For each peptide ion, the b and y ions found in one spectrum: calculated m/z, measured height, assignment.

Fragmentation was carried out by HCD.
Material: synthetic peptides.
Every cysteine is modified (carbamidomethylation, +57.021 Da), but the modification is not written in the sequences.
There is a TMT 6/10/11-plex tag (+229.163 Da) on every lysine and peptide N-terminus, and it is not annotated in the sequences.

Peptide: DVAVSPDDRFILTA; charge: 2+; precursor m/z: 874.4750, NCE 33
#1 m/z:191.1026, intensity:100, ion:y2
#2 m/z:304.1867, intensity:30, ion:y3
#3 m/z:345.1971, intensity:999, ion:b1
#4 m/z:417.2708, intensity:30, ion:y4
#5 m/z:444.2656, intensity:559, ion:b2
#6 m/z:515.3027, intensity:829, ion:b3
#7 m/z:592.8091, intensity:300, ion:b9²⁺
#8 m/z:614.3711, intensity:719, ion:b4
#9 m/z:652.8459, intensity:30, ion:y12²⁺
#10 m/z:666.3433, intensity:130, ion:b10²⁺
#11 m/z:701.4031, intensity:559, ion:b5
#12 m/z:720.4403, intensity:559, ion:y6
#13 m/z:722.8853, intensity:240, ion:b11²⁺
#14 m/z:779.4274, intensity:280, ion:b12²⁺
#15 m/z:829.9512, intensity:170, ion:b13²⁺
#16 m/z:835.4672, intensity:989, ion:y7
#17 m/z:913.4828, intensity:460, ion:b7
#18 m/z:950.4942, intensity:30, ion:y8
#19 m/z:1028.5098, intensity:180, ion:b8
#20 m/z:1047.5470, intensity:190, ion:y9
#21 m/z:1134.5790, intensity:280, ion:y10
#22 m/z:1233.6473, intensity:170, ion:y11
#23 m/z:1304.6844, intensity:220, ion:y12
#24 m/z:1331.6793, intensity:10, ion:b10
#25 m/z:1403.7529, intensity:230, ion:y13
#26 m/z:1444.7633, intensity:10, ion:b11

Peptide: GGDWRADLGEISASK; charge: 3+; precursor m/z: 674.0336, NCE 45
#1 m/z:287.1917, intensity:70, ion:b1
#2 m/z:344.2131, intensity:60, ion:b2
#3 m/z:376.2757, intensity:340, ion:y1
#4 m/z:401.2139, intensity:70, ion:b5²⁺
#5 m/z:436.7325, intensity:20, ion:b6²⁺
#6 m/z:459.2401, intensity:999, ion:b3
#7 m/z:463.3078, intensity:260, ion:y2
#8 m/z:494.2459, intensity:180, ion:b7²⁺
#9 m/z:517.3082, intensity:10, ion:y8²⁺
#10 m/z:534.3448, intensity:150, ion:y3
#11 m/z:579.2987, intensity:30, ion:b9²⁺
#12 m/z:621.3769, intensity:290, ion:y4
#13 m/z:643.8200, intensity:100, ion:b10²⁺
#14 m/z:645.3194, intensity:120, ion:b4
#15 m/z:700.3620, intensity:30, ion:b11²⁺
#16 m/z:734.4610, intensity:100, ion:y5
#17 m/z:743.8781, intensity:30, ion:b12²⁺
#18 m/z:781.4304, intensity:100, ion:y12²⁺
#19 m/z:801.4205, intensity:50, ion:b5
#20 m/z:863.5035, intensity:30, ion:y6
#21 m/z:872.4576, intensity:10, ion:b6
#22 m/z:920.5250, intensity:60, ion:y7
#23 m/z:987.4846, intensity:60, ion:b7
#24 m/z:1033.6091, intensity:50, ion:y8
#25 m/z:1100.5686, intensity:20, ion:b8
#26 m/z:1148.6360, intensity:20, ion:y9
#27 m/z:1157.5901, intensity:20, ion:b9
#28 m/z:1219.6731, intensity:30, ion:y10
#29 m/z:1286.6327, intensity:50, ion:b10

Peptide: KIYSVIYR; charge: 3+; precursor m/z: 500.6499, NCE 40
#1 m/z:175.1190, intensity:689, ion:y1
#2 m/z:294.2177, intensity:280, ion:b1²⁺
#3 m/z:338.1823, intensity:110, ion:y2
#4 m/z:350.7597, intensity:170, ion:b2²⁺
#5 m/z:432.2914, intensity:360, ion:b3²⁺
#6 m/z:451.2664, intensity:80, ion:y3
#7 m/z:475.8074, intensity:999, ion:b4²⁺
#8 m/z:525.3416, intensity:509, ion:b5²⁺
#9 m/z:550.3348, intensity:70, ion:y4
#10 m/z:581.8837, intensity:140, ion:b6²⁺
#11 m/z:587.4281, intensity:60, ion:b1
#12 m/z:637.3668, intensity:210, ion:y5
#13 m/z:663.4153, intensity:60, ion:b7²⁺
#14 m/z:700.5121, intensity:10, ion:b2
#15 m/z:800.4301, intensity:250, ion:y6
#16 m/z:863.5755, intensity:40, ion:b3
#17 m/z:913.5142, intensity:230, ion:y7
#18 m/z:950.6075, intensity:90, ion:b4
#19 m/z:1049.6759, intensity:50, ion:b5

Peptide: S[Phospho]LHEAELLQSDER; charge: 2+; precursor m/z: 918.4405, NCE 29
#1 m/z:175.1190, intensity:240, ion:y1
#2 m/z:304.1616, intensity:999, ion:y2
#3 m/z:397.1686, intensity:140, ion:b1
#4 m/z:419.1885, intensity:40, ion:y3
#5 m/z:488.7206, intensity:80, ion:b6²⁺
#6 m/z:506.2205, intensity:100, ion:y4
#7 m/z:545.2626, intensity:40, ion:b7²⁺
#8 m/z:634.2791, intensity:90, ion:y5
#9 m/z:647.3115, intensity:40, ion:b3
#10 m/z:663.8179, intensity:70, ion:y11²⁺
#11 m/z:747.3632, intensity:90, ion:y6
#12 m/z:776.3541, intensity:60, ion:b4
#13 m/z:860.4472, intensity:539, ion:y7
#14 m/z:976.4338, intensity:30, ion:b6
#15 m/z:989.4898, intensity:80, ion:y8
#16 m/z:1060.5270, intensity:210, ion:y9
#17 m/z:1089.5179, intensity:30, ion:b7
#18 m/z:1189.5696, intensity:180, ion:y10
#19 m/z:1326.6284, intensity:150, ion:y11
#20 m/z:1439.7125, intensity:90, ion:y12

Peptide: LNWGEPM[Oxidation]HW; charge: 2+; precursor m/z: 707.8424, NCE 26
#1 m/z:205.0972, intensity:20, ion:y1
#2 m/z:342.1561, intensity:370, ion:y2
#3 m/z:343.2543, intensity:50, ion:b1
#4 m/z:457.2972, intensity:60, ion:b2
#5 m/z:489.1915, intensity:20, ion:y3
#6 m/z:586.2442, intensity:300, ion:y4
#7 m/z:605.7975, intensity:460, ion:b8²⁺
#8 m/z:643.3765, intensity:70, ion:b3
#9 m/z:700.3979, intensity:60, ion:b4
#10 m/z:772.3083, intensity:20, ion:y6
#11 m/z:829.4406, intensity:999, ion:b5
#12 m/z:926.4933, intensity:80, ion:b6
#13 m/z:958.3876, intensity:20, ion:y7
#14 m/z:1072.4305, intensity:30, ion:y8
#15 m/z:1073.5287, intensity:500, ion:b7
#16 m/z:1210.5876, intensity:20, ion:b8